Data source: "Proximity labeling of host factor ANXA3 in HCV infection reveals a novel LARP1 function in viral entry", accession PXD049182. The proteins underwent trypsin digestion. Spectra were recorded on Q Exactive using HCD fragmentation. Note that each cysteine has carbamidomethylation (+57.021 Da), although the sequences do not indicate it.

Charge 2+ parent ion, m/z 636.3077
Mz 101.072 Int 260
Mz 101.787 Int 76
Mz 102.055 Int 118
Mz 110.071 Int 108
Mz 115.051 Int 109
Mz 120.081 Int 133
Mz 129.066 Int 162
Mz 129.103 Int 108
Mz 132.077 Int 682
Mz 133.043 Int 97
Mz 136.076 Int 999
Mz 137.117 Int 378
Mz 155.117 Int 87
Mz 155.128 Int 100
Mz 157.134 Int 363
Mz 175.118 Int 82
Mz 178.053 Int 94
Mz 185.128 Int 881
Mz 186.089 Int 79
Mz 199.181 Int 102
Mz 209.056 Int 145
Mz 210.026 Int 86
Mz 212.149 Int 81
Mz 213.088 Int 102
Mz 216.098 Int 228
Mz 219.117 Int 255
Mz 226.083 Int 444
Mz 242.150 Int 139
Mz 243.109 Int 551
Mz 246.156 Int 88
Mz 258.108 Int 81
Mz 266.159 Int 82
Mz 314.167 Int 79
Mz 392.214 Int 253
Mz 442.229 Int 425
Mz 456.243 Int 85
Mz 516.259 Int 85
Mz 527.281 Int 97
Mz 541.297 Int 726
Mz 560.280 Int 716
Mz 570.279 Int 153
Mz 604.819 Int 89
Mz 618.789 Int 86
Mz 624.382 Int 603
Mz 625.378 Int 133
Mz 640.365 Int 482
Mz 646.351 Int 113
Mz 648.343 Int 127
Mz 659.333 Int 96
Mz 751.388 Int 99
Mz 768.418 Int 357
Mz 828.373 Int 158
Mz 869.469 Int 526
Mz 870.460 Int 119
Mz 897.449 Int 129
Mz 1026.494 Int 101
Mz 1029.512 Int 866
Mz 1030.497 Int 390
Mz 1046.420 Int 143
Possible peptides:
1. NQCTQVVQER[+10.0083]: 99%
Calculated mass: 1270.5964 Da
Intensity explained: 42%
Bond coverage: 8 of 9
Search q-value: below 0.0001
Protein match: Desmoplakin (DSP, P15924)
Location: 1803-1812
Order taken from the database: N1-Q2
Fragment ions:
185.128 → y1
1029.512 → y8
541.297 → y4
243.109 → b2
869.469 → y7
640.365 → y5
226.083 → b2-NH3
442.229 → y3
768.418 → y6
101.072 → imm Q
570.279 → y9-H2O++
102.055 → imm E
751.388 → y6-NH3
133.043 → imm C(cam)
456.243 → internal VVQE
314.167 → y2